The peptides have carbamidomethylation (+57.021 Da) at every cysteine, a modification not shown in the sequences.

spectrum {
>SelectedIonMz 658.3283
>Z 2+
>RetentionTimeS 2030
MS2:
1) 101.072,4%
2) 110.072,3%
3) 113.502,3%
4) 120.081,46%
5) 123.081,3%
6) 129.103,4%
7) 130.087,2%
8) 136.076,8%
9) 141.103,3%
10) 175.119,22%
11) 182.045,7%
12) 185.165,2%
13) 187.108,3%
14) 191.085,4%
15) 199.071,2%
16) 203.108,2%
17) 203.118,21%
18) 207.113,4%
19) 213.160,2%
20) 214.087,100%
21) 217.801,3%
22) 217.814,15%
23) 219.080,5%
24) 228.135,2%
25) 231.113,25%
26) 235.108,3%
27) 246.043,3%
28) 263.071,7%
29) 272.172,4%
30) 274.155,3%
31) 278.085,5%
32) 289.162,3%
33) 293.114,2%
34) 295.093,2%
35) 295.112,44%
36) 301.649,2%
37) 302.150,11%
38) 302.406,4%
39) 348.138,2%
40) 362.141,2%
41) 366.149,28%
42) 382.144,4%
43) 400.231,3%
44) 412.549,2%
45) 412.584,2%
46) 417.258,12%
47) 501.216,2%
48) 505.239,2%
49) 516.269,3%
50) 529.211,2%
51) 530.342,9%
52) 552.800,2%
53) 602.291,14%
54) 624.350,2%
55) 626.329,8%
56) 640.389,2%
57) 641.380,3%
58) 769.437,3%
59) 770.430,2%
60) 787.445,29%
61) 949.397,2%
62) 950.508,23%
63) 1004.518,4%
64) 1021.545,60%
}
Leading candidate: FM(ox)AYEQIK(gg)R
How sure: 99%
Share of listed intensity explained: 61%
Cleavages seen: 6 of 8
Neutral mass: 1314.642 Da
Residues whose order the peaks leave open: F1-M2, E5-Q6
What each peak is:
175.119  y_1
417.258  y_2
530.342  y_3
787.445  y_5
950.508  y_6
1021.545  y_7
295.112  b_2
366.149  b_3
529.211  b_4
400.231  y_2-NH3
640.389  y_4-H2O
641.380  y_4-NH3
769.437  y_5-H2O
1004.518  y_7-NH3
231.113  b_2-CH4SO
302.150  b_3-CH4SO
348.138  b_3-H2O
501.216  a_4
626.329  parent-CH4SO++
191.085  M(ox)A-CO internal
207.113  AY-CO internal
219.080  M(ox)A internal
235.108  AY internal
293.114  YE internal
382.144  M(ox)AY internal
101.072  Q immonium
120.081  F immonium
136.076  Y immonium

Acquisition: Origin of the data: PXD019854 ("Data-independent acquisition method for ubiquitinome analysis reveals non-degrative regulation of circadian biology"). Sampled organism(s): Homo sapiens. Experimental condition: strain: U2OS; material: cells; treatment: MG132 (proteasome inhibitor); dose: 10 µM; time: 4 h; medium: DMEM with 10% fetal bovine serum; extract: diGly (K-ε-GG) antibody enrichment; fraction: pool P2. Proteins were subjected to digestion with trypsin. Instrument used: Q Exactive. Fragmentation used: HCD.